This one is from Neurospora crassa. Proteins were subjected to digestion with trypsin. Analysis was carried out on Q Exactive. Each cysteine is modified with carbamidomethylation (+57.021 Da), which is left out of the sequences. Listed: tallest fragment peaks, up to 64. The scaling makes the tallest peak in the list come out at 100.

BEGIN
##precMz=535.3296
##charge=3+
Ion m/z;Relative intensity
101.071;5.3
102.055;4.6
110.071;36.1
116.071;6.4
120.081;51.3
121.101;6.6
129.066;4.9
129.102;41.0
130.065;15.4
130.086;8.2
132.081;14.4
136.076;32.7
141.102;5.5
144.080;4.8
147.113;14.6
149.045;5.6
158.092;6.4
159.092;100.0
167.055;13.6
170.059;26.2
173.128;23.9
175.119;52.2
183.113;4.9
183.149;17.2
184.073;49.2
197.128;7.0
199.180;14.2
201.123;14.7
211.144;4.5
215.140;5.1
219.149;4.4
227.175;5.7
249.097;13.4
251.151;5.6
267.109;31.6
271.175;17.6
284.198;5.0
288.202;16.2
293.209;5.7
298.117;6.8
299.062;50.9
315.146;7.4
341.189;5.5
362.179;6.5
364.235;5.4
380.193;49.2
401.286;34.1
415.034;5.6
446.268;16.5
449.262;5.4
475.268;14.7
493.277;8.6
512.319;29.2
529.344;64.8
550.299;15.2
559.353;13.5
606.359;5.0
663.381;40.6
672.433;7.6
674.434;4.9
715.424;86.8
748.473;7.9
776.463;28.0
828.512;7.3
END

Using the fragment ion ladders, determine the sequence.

Precursor m/z = 535.3296, charge = 3+, neutral mass = 1602.967 Da.

y fragments, read from the C-terminus, starting with one water and one proton (19.018):
y1 175.119: +156.101 = R
y2 288.202: +113.083 = L/I
y3 401.286: +113.084 = L/I
y4 529.344: +128.058 = Q
y5 715.424: +186.080 = W
y6 828.512: +113.088 = L/I
Step from the final y ion to the whole peptide (MH+): 775.46 = a stretch of undetermined residues

b ions: N-terminus first, starting mass one proton (1.007):
b2 267.109: +266.102 = a mass that would fit E + H
b3 380.193: +113.084 = L/I
b4 493.277: +113.084 = L/I
b5 606.359: +113.082 = L/I
b6 663.381: +57.022 = G
b7 776.463: +113.082 = L/I

These singly charged ions give only part of the sequence: <266.102>LLLGLLWQLLR. Mass does not tell L from I, so L stands for either.

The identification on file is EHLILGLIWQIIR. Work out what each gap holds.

- EH: calculated 266.102, observed 266.102
Total: 1602.961 Da calculated, 1602.967 Da from the precursor.

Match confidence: 99%
Ion assignments: y1 at 175.119, y2 at 288.202, y3 at 401.286, y4 at 529.344, y5 at 715.424, y6 at 828.512, b2 at 267.109, b3 at 380.193, b4 at 493.277, b5 at 606.359, b6 at 663.381, b7 at 776.463, y1-NH3 at 158.092, y2-NH3 at 271.175, y4-NH3 at 512.319, b2-H2O at 249.097, b3-H2O at 362.179, b4-H2O at 475.268, a1 at 102.055, a7 at 748.473, int. LI-CO at 199.180, int. LI at 227.175, int. HL at 251.151, int. ILG at 284.198, int. WQ at 315.146, int. HLI at 364.235, immonium Q at 101.071, immonium H at 110.071, immonium W at 159.092